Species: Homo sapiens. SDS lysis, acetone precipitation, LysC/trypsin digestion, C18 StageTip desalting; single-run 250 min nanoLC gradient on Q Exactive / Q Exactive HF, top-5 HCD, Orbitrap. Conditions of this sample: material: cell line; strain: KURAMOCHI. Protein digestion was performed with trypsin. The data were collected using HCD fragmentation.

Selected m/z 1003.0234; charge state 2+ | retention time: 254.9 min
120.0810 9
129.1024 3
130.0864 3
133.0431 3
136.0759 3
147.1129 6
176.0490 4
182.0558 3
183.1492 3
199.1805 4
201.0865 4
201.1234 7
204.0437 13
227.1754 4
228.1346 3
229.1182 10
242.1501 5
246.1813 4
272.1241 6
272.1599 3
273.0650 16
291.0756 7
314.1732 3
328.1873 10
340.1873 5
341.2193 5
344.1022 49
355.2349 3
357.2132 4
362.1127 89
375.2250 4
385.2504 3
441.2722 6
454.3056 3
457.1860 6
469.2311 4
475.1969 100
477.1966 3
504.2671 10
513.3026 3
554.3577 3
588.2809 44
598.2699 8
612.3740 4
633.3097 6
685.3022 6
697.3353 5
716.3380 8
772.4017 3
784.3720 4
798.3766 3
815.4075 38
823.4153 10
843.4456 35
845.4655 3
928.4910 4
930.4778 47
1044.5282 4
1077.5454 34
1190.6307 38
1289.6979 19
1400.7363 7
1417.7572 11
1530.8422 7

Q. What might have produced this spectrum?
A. (carb)-C(cam)SALLQVIFSPLEEEVK
P(correct): 0.99

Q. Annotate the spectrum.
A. 120.0810 = immonium F, 129.1024 = y1-H2O, 130.0864 = y1-NH3, 133.0431 = immonium C(cam), 147.1129 = y1, 176.0490 = a1, 199.1805 = LL-CO internal, 201.1234 = EV-CO internal, 204.0437 = b1, 227.1754 = LL internal, 228.1346 = QV internal, 229.1182 = EV internal, 242.1501 = LQ internal, 246.1813 = y2, 272.1599 = SAL internal, 273.0650 = b2-H2O, 291.0756 = b2, 340.1873 = PLE internal, 341.2193 = LQV internal, 344.1022 = b3-H2O, 355.2349 = LLQ internal, 357.2132 = y3-H2O, 362.1127 = b3, 375.2250 = y3, 454.3056 = LLQV internal, 457.1860 = b4-H2O, 469.2311 = PLEE internal, 475.1969 = b4, 504.2671 = y4, 588.2809 = b5, 598.2699 = PLEEE internal, 633.3097 = y5, 697.3353 = PLEEEV internal, 716.3380 = b6, 798.3766 = b7-NH3, 815.4075 = b7, 843.4456 = y7, 928.4910 = b8, 930.4778 = y8, 1077.5454 = y9, 1190.6307 = y10, 1289.6979 = y11, 1400.7363 = y12-NH3, 1417.7572 = y12, 1530.8422 = y13

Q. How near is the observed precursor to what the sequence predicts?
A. Theoretical m/z = 1003.0192, thus error = +4.2 ppm.